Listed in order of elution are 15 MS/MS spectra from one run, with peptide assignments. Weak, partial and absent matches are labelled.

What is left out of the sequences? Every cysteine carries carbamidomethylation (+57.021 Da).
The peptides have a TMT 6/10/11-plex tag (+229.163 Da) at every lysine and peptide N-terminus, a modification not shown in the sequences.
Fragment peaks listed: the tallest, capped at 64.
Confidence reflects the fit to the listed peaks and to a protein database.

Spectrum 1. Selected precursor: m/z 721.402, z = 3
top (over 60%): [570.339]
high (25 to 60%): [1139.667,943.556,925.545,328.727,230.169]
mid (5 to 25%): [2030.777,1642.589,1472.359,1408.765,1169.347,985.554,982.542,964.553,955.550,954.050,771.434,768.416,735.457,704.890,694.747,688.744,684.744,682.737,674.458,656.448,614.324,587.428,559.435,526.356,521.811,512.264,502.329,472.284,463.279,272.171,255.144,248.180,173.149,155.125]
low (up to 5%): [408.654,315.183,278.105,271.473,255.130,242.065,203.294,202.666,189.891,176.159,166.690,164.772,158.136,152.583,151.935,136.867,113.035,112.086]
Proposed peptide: KS(ph)PGDPAKPASSPR, very likely
Modifications: phosphorylation on S2
Explained intensity: 58%
Residues the ladder does not order: P3-D5, A7-K8, P9-S12, P13-R14
Peak identities:
  570.339 y9²⁺
  230.169 cleaved tag
  1139.667 y9
  925.545 b5-H3PO4
  328.727 b2-H3PO4²⁺
  656.448 b2-H3PO4
  614.324 y6
  463.279 b5-H3PO4²⁺
  688.744 parent-H3PO4³⁺
  526.356 PAK internal
  587.428 b1
  704.890 y12²⁺
  255.144 y2-NH3
  272.171 y2
  521.811 y8²⁺
  559.435 a1
  512.264 b5²⁺
  1408.765 y12
  112.086 Imm-R-NH3

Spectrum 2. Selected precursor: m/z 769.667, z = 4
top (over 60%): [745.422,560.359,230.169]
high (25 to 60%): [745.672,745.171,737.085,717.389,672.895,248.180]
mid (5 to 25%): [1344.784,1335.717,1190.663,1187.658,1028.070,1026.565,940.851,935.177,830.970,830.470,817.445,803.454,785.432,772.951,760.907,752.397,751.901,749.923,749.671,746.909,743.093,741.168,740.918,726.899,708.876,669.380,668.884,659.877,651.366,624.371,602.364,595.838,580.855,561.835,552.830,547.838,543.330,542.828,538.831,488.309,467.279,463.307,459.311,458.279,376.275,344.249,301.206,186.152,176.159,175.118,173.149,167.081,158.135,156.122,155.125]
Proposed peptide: RKYS(ph)EVDDSLPSGGEKPSK, near certain
Modifications: phosphorylation on S4
Explained intensity: 61%
Residues the ladder does not order: R1-D7, S9-L10, G13-E15
Peak identities:
  230.169 cleaved tag
  745.422 parent-H3PO4⁴⁺+i
  560.359 y3
  672.895 y9²⁺
  745.672 parent-H3PO4⁴⁺+2i
  745.171 parent-H3PO4⁴⁺
  717.389 b8-H3PO4²⁺
  659.877 b7-H3PO4²⁺
  760.907 b9-H3PO4²⁺
  459.311 y4²⁺
  488.309 b4-H3PO4²⁺
  772.951 y11²⁺
  552.830 b5-H3PO4²⁺
  376.275 y1
  1344.784 y9
  580.855 y7²⁺
  817.445 b10-H3PO4²⁺
  785.432 PSGGEK internal
  543.330 y3-NH3
  708.876 b7²⁺
  463.307 y2
  830.970 y12²⁺+i
  624.371 y8²⁺
  830.470 y12²⁺
  602.364 b6-H3PO4²⁺

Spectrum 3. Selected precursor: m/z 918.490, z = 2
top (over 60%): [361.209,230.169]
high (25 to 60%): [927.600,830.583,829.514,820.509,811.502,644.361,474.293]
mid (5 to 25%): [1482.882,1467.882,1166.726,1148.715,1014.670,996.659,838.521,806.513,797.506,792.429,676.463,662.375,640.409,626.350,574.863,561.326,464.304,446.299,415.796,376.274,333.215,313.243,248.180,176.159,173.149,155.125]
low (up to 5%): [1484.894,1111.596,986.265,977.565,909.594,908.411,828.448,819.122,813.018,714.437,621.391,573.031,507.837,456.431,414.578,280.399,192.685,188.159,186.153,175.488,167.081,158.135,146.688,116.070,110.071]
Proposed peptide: MIST(ph)PS(ph)PKK, near certain
Modifications: phosphorylation on T4 and phosphorylation on S6
Explained intensity: 47%
Residues the ladder does not order: T4-S6, P7-K8
Peak identities:
  230.169 cleaved tag
  361.209 b1
  644.361 b4-H3PO4
  830.583 y3
  474.293 b2
  376.274 y1
  996.659 y5-H3PO4
  333.215 a1
  446.299 a2
  561.326 b3
  908.411 b6-H3PO4

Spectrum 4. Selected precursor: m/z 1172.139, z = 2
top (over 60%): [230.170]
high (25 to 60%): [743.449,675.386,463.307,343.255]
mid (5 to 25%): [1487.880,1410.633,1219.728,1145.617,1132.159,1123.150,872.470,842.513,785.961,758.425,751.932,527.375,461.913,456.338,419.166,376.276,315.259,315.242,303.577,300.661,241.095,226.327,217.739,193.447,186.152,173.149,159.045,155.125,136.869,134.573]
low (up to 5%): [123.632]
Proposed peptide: ILATDVSSKNT(ph)PDSK, near certain
Modifications: phosphorylation on T11
Explained intensity: 76%
Residues the ladder does not order: T4-D5, S7-N10, P12-D13
Peak identities:
  230.170 cleaved tag
  463.307 y2
  743.449 b5
  675.386 y4
  343.255 b1
  1123.150 parent-H3PO4²⁺
  456.338 b2
  315.259 a1
  527.375 b3
  842.513 b6
  785.961 b11-H3PO4²⁺
  758.425 y5-H3PO4
  872.470 y6-H3PO4
  751.932 y10-H3PO4²⁺
  1487.880 b10
  376.276 y1

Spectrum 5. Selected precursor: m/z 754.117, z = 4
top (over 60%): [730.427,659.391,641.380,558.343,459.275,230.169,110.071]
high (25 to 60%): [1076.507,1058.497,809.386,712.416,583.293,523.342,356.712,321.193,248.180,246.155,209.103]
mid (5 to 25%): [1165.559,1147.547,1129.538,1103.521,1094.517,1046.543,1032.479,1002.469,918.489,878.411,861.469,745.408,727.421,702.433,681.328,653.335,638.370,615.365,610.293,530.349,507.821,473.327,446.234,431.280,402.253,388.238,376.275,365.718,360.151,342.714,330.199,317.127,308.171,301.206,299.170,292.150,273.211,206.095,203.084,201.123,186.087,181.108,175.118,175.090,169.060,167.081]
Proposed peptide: ASAVTAMGQLSSQGLHAPTS(ph)PEHAEAR, likely; ASAVTAMGQLSS(ph)QGLHAPTSPEHAEAR, long shot; ASAVTAMGQLS(ph)SQGLHAPTSPEHAEAR, long shot
These differ only in where the modification sits.
Peak identities, assuming the first:
  459.275 b3
  730.427 b6
  659.391 b5
  110.071 Imm-H
  558.343 b4
  641.380 b5-H2O
  230.169 cleaved tag
  1076.507 y10-H3PO4
  809.386 y7
  246.155 y2
  209.103 HA internal
  712.416 b6-H2O
  583.293 y5
  1094.517 b20-NH3²⁺
  186.087 GQ internal
  175.118 y1
  388.238 b2
  446.234 y4
  918.489 b8
  431.280 a3
  861.469 b7
  530.349 a4
  181.108 HA-CO internal
  1046.543 b9
  301.206 b1
  1147.547 y11-H3PO4
  308.171 GLH internal
  878.411 y8-H3PO4
  317.127 MGQ internal
  360.151 SSQG internal
  702.433 a6
  201.123 VT internal
  203.084 AM internal
  292.150 y5²⁺
  299.170 GQL internal
  273.211 a1
  175.090 AM-CO internal

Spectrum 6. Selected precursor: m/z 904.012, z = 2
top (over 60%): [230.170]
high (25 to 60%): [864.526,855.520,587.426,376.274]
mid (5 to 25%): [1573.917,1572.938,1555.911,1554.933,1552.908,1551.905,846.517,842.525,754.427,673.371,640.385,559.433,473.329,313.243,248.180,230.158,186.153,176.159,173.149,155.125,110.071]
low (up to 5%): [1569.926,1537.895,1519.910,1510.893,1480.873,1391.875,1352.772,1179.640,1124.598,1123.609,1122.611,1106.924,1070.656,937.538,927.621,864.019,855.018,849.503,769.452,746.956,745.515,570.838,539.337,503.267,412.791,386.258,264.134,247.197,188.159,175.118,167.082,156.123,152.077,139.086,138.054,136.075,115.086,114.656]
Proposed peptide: KWS(ph)LNTYK, near certain
Modifications: phosphorylation on S3
Explained intensity: 39%
Residues the ladder does not order: W2-L4
Peak identities:
  230.170 cleaved tag
  376.274 y1
  587.426 b1
  559.433 a1
  640.385 y3
  754.427 y4
  842.525 b3-H3PO4
  136.075 Imm-Y
  1123.609 y7-H3PO4+i
  1122.611 y7-H3PO4
  855.018 parent-H3PO4²⁺
  745.515 a2
  539.337 y2
  849.503 y5-H2O

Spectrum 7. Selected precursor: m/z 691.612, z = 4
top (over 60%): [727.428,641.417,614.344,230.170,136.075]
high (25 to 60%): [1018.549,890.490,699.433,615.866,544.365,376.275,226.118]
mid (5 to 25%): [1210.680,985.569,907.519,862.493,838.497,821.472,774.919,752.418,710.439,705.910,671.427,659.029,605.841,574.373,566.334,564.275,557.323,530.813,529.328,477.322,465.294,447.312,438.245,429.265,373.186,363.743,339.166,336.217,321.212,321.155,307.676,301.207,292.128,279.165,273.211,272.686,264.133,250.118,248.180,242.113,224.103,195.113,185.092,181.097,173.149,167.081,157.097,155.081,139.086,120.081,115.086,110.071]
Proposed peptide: AQQGLYQVPGPSPQFQS(ph)PPAK, near certain
Modifications: phosphorylation on S17
Explained intensity: 75%
Residues the ladder does not order: V8-S17
Peak identities:
  136.075 Imm-Y
  727.428 b5
  614.344 b4
  641.417 y4
  230.170 cleaved tag
  544.365 y3
  376.275 y1
  226.118 PQ internal
  699.433 a5
  890.490 b6
  1018.549 b7
  447.312 y2
  155.081 PG internal
  557.323 b3
  710.439 y5-H3PO4
  429.265 b2
  301.207 b1
  292.128 YQ internal
  167.081 PS-H2O internal
  120.081 Imm-F
  157.097 PS-CO internal
  862.493 a6
  185.092 PS internal
  321.212 y4²⁺
  838.497 y6-H3PO4
  373.186 PQF internal
  264.133 YQ-CO internal
  605.841 y9-H3PO4²⁺
  339.166 PGPS internal
  774.919 y13-H3PO4²⁺
  272.686 y3²⁺
  985.569 y7-H3PO4
  242.113 GPS internal
  224.103 GPS-H2O internal
  529.328 a3
  564.275 PGPSPQ internal
  273.211 a1
  1210.680 y9-H3PO4
  195.113 PP internal

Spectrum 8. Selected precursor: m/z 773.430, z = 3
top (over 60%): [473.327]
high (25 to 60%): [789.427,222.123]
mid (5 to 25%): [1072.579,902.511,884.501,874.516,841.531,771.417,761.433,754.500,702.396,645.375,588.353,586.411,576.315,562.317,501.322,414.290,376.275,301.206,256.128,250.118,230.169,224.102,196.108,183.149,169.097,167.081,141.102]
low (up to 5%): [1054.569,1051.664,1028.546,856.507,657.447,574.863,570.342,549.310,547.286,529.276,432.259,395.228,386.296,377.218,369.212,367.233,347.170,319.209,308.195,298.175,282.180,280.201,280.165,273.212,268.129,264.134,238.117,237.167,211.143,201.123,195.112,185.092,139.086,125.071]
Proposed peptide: ALSSGGSITS(ph)PPLSPALPK, very likely; ALSSGGSIT(ph)SPPLSPALPK, long shot
These differ only in where the modification sits.
Modifications: phosphorylation on S10
Explained intensity: 78%
Residues the ladder does not order: T9-S10, P12-L13
Peak identities, assuming the first:
  473.327 y2
  789.427 b7
  754.500 y5
  902.511 b8
  230.169 cleaved tag
  169.097 PA internal
  702.396 b6
  376.275 y1
  771.417 b7-H2O
  761.433 a7
  586.411 y3
  301.206 b1
  414.290 b2
  256.128 SPA internal
  1072.579 b10-H3PO4
  884.501 b8-H2O
  874.516 a8
  501.322 b3
  841.531 y6
  167.081 SP-H2O internal
  588.353 b4
  141.102 PA-CO internal
  183.149 PL-CO internal
  645.375 b5
  298.175 PLS internal
  657.447 y4
  395.228 PPLS internal
  185.092 SP internal
  574.863 y9²⁺
  282.180 PAL internal
  273.212 a1
  1051.664 y8
  237.167 y2²⁺
  386.296 a2
  308.195 PPL internal
  211.143 PL internal
  195.112 PP internal
  280.165 PLS-H2O internal
  570.342 b4-H2O
  238.117 SPA-H2O internal
  201.123 LS internal
  369.212 LSPA internal

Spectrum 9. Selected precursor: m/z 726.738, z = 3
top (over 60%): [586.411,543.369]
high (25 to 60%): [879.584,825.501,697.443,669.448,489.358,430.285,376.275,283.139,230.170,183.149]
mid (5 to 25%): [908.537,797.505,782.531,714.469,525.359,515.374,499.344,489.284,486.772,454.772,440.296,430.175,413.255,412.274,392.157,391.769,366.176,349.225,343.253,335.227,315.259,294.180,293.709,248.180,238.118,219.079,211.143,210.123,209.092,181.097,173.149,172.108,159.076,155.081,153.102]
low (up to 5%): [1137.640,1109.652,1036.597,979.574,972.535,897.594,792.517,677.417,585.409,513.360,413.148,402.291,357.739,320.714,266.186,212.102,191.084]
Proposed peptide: ISLPGQM(ox)AGTPIT(ph)PLK, near certain
Modifications: oxidation on M7 and phosphorylation on T13
Explained intensity: 81%
Residues the ladder does not order: P4-G5, A8-T10, P11-T13
Peak identities:
  543.369 b3
  586.411 y3
  376.275 y1
  230.170 cleaved tag
  430.285 b2
  669.448 y4-H3PO4
  697.443 b5
  825.501 b6
  183.149 LP-CO internal
  489.358 y2
  879.584 y6-H3PO4
  283.139 PGQ internal
  343.253 b1
  515.374 a3
  440.296 y6-H3PO4²⁺
  525.359 b3-H2O
  335.227 y4-H3PO4²⁺
  211.143 LP internal
  315.259 a1
  782.531 y5-H3PO4
  391.769 y5-H3PO4²⁺
  293.709 y3²⁺
  797.505 a6
  155.081 PG internal
  392.157 PIT(ph) internal
  412.274 b2-H2O
  219.079 M(ox)A internal
  430.175 PGQM(ox) internal
  489.284 y6²⁺
  908.537 b7-CH4SO
  159.076 GT internal
  1137.640 b10-CH4SO
  979.574 b8-CH4SO
  1036.597 b9-CH4SO
  972.535 b7
  402.291 a2
  191.084 M(ox)A-CO internal

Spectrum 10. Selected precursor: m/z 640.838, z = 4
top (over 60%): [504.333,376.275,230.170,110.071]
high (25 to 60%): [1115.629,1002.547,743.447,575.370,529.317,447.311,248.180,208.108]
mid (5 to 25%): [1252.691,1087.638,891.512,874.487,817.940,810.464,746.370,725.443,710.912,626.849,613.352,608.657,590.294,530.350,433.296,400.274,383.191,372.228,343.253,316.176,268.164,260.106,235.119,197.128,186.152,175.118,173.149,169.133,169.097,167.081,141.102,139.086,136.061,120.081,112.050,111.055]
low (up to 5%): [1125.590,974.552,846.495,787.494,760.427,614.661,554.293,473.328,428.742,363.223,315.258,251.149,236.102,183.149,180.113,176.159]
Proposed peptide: LGELTMQLHPVADSS(ph)PAGAK, likely; LGELTMQLHPVADS(ph)SPAGAK, long shot
These differ only in where the modification sits.
Peak identities, assuming the first:
  504.333 y3
  110.071 Imm-H
  230.170 cleaved tag
  376.275 y1
  1002.547 b7
  575.370 y4
  743.447 b5
  1115.629 b8
  529.317 b3
  447.311 y2
  383.191 PVAD internal
  169.133 PV-CO internal
  197.128 PV internal
  817.940 b13²⁺
  874.487 b6
  626.849 b9²⁺
  725.443 b5-H2O
  343.253 b1
  235.119 HP internal
  268.164 PVA internal
  169.097 PA internal
  400.274 b2
  1252.691 b9
  260.106 MQ internal
  1087.638 a8
  141.102 PA-CO internal
  760.427 b12²⁺
  974.552 a7
  251.149 LH internal
  846.495 a6
  315.258 a1

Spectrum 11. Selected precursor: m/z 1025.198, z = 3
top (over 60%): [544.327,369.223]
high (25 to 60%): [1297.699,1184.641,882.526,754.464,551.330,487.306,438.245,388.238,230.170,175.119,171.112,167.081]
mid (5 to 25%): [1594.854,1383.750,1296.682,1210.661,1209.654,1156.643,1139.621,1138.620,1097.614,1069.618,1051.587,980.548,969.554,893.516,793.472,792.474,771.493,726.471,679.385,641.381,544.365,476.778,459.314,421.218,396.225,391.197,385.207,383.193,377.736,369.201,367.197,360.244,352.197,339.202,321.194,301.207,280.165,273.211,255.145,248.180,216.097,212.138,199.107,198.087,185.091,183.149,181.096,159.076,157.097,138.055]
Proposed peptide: ASVGPLQSGASPTPSISASASTLQLS(ph)PPR, near certain
Modifications: phosphorylation on S26
Explained intensity: 83%
Residues the ladder does not order: G9-A10, P12-S26
Peak identities:
  369.223 y3
  544.327 b4
  230.170 cleaved tag
  754.464 b6
  175.119 y1
  388.238 b2
  487.306 b3
  1184.641 b11
  551.330 y5-H3PO4
  882.526 b7
  167.081 SP-H2O internal
  171.112 PT-CO internal
  438.245 y4-H3PO4
  1097.614 b10
  1139.621 y11-H3PO4+i
  1296.682 y13-H3PO4
  459.314 a3
  726.471 a6
  1138.620 y11-H3PO4
  199.107 PT internal
  185.091 SP internal
  980.548 y9-H3PO4
  1051.587 y10-H3PO4
  157.097 VG internal
  301.207 b1
  181.096 PT-H2O internal
  1156.643 a11
  385.207 PSIS internal
  1069.618 a10
  216.097 QS internal
  360.244 a2
  1210.661 y12-H3PO4+i
  969.554 b8
  679.385 y6-H3PO4
  352.197 y3-NH3
  1209.654 y12-H3PO4
  273.211 a1
  198.087 QS-H2O internal
  339.202 PLQ internal
  396.225 GPLQ internal
  792.474 y7-H3PO4
  641.381 b5
  893.516 y8-H3PO4
  255.145 y2-NH3
  383.193 SPTP internal
  159.076 AS internal

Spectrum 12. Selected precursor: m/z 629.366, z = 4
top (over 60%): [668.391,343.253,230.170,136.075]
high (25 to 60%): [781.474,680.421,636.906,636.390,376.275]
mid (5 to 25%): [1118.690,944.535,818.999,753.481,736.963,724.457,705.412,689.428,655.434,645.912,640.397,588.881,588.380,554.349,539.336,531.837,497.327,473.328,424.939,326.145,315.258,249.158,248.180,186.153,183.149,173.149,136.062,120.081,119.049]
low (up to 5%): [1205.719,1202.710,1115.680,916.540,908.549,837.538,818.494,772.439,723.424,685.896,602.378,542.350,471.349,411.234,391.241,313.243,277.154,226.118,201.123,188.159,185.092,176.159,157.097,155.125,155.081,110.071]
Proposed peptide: IPGGNIYISPLKS(ph)PYK, near certain
Modifications: phosphorylation on S13
Explained intensity: 80%
Residues the ladder does not order: P2-G3, I8-S9, P10-S13
Peak identities:
  230.170 cleaved tag
  668.391 b5
  136.075 Imm-Y
  343.253 b1
  376.275 y1
  680.421 y8-H3PO4²⁺
  636.906 y7-H3PO4²⁺
  781.474 b6
  636.390 y3
  315.258 a1
  531.837 y5-H3PO4²⁺
  554.349 b4
  753.481 a6
  326.145 PGGN internal
  736.963 y9-H3PO4²⁺
  640.397 a5
  705.412 y4-H3PO4
  944.535 b7
  497.327 b3
  249.158 IY-CO internal
  588.881 y6-H3PO4²⁺+i
  655.434 SPLK internal
  539.336 y2
  588.380 y6-H3PO4²⁺
  818.999 y10-H3PO4²⁺+i
  157.097 SP-CO internal
  185.092 SP internal
  471.349 LK internal
  685.896 y7²⁺
  201.123 IS internal
  155.081 PG internal
  818.494 y10-H3PO4²⁺
  277.154 IY internal
  916.540 a7

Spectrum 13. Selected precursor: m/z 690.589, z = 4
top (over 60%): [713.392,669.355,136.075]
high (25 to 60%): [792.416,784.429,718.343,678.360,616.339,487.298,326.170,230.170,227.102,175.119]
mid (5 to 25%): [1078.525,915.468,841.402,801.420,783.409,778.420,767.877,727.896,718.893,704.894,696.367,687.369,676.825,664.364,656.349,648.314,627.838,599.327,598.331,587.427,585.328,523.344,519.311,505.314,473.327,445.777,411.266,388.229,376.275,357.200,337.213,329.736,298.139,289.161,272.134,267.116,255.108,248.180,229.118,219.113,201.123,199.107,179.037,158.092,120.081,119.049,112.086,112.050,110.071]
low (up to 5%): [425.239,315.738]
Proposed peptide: KAYS(ph)FCGTVEYMAPEVVNR, near certain
Modifications: phosphorylation on S4
Explained intensity: 75%
Residues the ladder does not order: S4-C6, T8-E10
Peak identities:
  713.392 y6
  136.075 Imm-Y
  678.360 b8-H3PO4²⁺
  792.416 b10-H3PO4²⁺
  487.298 y4
  227.102 PE internal
  718.343 b8-H2O²⁺
  230.170 cleaved tag
  784.429 y7
  326.170 PEV internal
  616.339 y5
  175.119 y1
  599.327 b6-H3PO4²⁺
  627.838 b7-H3PO4²⁺
  199.107 PE-CO internal
  519.311 b5-H3PO4²⁺
  727.896 b9-H3PO4²⁺
  445.777 b4-H3PO4²⁺
  357.200 y6²⁺
  841.402 b10²⁺
  915.468 y8
  272.134 y2-NH3
  411.266 b3²⁺
  388.229 y3
  696.367 y6-NH3
  767.877 b9-H2O²⁺
  229.118 VE internal
  201.123 TV internal
  120.081 Imm-F
  587.427 b1
  676.825 b7²⁺
  1078.525 y9
  298.139 APE internal
  158.092 y1-NH3
  648.314 b6²⁺
  289.161 y2
  329.736 b2²⁺
  598.331 y5-H2O
  112.086 Imm-R-NH3
  425.239 PEVV internal

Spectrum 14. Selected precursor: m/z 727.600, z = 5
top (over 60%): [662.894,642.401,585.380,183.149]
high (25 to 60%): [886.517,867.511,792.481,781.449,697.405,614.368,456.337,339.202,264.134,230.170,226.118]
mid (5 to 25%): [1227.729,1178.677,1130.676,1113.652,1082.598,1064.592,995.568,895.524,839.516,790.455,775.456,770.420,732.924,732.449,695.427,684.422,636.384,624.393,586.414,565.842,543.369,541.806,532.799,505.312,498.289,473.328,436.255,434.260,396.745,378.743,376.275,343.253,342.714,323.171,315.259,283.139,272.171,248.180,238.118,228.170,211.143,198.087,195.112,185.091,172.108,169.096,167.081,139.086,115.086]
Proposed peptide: ILEGPQQSLSGSPLQPIPAS(ph)PPPQIPPGLRPR, near certain
Modifications: phosphorylation on S20
Explained intensity: 75%
Residues the ladder does not order: P5-Q6, L9-S20, P23-I25, P27-R30, P31-R32
Peak identities:
  642.401 b4
  183.149 PL-CO internal
  662.894 y12²⁺
  585.380 b3
  781.449 y15-H3PO4²⁺
  792.481 y7
  867.511 b6
  230.170 cleaved tag
  339.202 PLQ internal
  614.368 y11²⁺
  697.405 y13-H3PO4²⁺
  886.517 y17-H3PO4²⁺
  226.118 PQ internal
  456.337 b2
  211.143 PL internal
  565.842 y10²⁺
  343.253 b1
  167.081 SP-H2O internal
  775.456 y7-NH3
  1130.676 y10
  396.745 y7²⁺
  1064.592 b8-H2O
  624.393 b4-H2O
  839.516 a6
  1227.729 y11
  195.112 PP internal
  1082.598 b8
  995.568 b7
  283.139 GPQ internal
  1113.652 y10-NH3
  272.171 y2
  315.259 a1
  436.255 PLQP internal
  323.171 PPQ internal
  695.427 y6
  185.091 SP internal
  732.924 y14-H3PO4²⁺
  169.096 PA internal

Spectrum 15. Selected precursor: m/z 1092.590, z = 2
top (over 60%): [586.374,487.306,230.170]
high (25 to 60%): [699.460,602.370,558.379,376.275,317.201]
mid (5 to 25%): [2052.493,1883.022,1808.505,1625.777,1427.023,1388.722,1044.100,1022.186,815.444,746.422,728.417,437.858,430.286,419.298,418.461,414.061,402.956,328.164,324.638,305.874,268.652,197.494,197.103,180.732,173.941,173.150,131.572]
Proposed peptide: SLGVLPFTLNS(ph)GSPEK, toss-up; SLGVLPFTLNSGS(ph)PEK, long shot; SLGVLPFT(ph)LNSGSPEK, long shot
These differ only in where the modification sits.
Peak identities, assuming the first:
  230.170 cleaved tag
  586.374 b4
  487.306 b3
  699.460 b5
  602.370 y3
  558.379 a4
  317.201 b1
  376.275 y1
  815.444 y6-H3PO4
  430.286 b2
  728.417 y5-H2O
  746.422 y5

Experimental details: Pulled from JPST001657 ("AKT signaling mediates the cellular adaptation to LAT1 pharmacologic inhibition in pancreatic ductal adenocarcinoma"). Biological source: Homo sapiens. The digestion used trypsin. Acquisition was done on Q Exactive.